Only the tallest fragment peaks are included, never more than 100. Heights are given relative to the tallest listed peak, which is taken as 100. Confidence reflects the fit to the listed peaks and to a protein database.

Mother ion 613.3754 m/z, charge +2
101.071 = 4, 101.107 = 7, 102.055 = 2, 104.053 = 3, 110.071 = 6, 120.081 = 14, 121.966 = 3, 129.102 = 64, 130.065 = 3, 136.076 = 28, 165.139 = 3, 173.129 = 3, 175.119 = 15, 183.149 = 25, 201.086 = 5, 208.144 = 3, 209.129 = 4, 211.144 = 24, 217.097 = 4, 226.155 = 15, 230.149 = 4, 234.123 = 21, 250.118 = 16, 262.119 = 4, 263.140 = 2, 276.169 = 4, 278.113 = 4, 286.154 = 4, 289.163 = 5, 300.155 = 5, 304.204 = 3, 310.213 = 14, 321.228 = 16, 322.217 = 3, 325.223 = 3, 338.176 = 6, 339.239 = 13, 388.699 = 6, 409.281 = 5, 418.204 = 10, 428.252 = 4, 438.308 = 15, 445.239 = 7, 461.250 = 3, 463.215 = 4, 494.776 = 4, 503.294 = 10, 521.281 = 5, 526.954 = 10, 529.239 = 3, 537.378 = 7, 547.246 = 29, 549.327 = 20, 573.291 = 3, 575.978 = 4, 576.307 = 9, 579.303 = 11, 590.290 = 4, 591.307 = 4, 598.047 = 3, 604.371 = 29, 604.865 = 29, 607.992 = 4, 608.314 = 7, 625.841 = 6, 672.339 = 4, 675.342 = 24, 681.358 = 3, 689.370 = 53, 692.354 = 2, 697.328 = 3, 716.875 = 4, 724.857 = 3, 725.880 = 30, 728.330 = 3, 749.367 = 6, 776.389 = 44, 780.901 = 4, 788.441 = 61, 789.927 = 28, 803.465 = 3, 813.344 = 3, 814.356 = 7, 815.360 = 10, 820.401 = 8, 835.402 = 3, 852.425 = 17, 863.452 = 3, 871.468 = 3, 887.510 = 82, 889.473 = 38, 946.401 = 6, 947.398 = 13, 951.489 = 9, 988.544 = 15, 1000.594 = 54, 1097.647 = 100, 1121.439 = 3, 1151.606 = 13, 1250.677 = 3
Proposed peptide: KPIVVWNITR
Assignment confidence: confident, 99%
Modifications: none
Molecular formula: C58H96N16O13
Calculated mass: 1224.7343 Da
Mass error: +1.6 ppm
Intensity explained: 47%
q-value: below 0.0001
From protein: Pre-heme d1 synthase (Amuc_0791, B2UQ90)
Protein positions: 46-55
Order taken from the database: N7-I8
Identified fragments: 175.119 y1, 276.169 y2, 503.294 y4, 689.370 y5, 788.441 y6, 887.510 y7, 1000.594 y8, 1097.647 y9, 549.327 y9 2+, 226.155 b2, 339.239 b3, 438.308 b4, 537.378 b5, 208.144 b2-H2O, 209.129 b2-NH3, 321.228 b3-H2O, 101.107 a1, 604.371 precursor-H2O 2+, 604.865 precursor-NH3 2+, 183.149 int(PI-CO), 211.144 int(PI), 286.154 int(VW), 310.213 int(PIV), 409.281 int(PIVV)
Another precursor seems to contribute: NFKAEVYVLTKEEGGR/3 at m/z 613.99, with 262.119 b2, 289.163 y3, 418.204 y4, 461.250 b4, 547.246 y5, 590.290 b5, 675.342 y6, 776.389 y7, 852.425 b7, 889.473 y8, 951.489 b8, 988.544 y9, 1151.606 y10, 1250.677 y11

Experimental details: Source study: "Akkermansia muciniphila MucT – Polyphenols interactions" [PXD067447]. The sample analysed here came from Akkermansia muciniphila ATCC BAA-835. Conditions of this sample: strain: MucT (ATCC BAA-835); material: cells; medium: basal medium; treatment: vehicle control; time: 21 h. Protease for the digest: trypsin. Fragmentation: HCD; instrument: Orbitrap Exploris 480.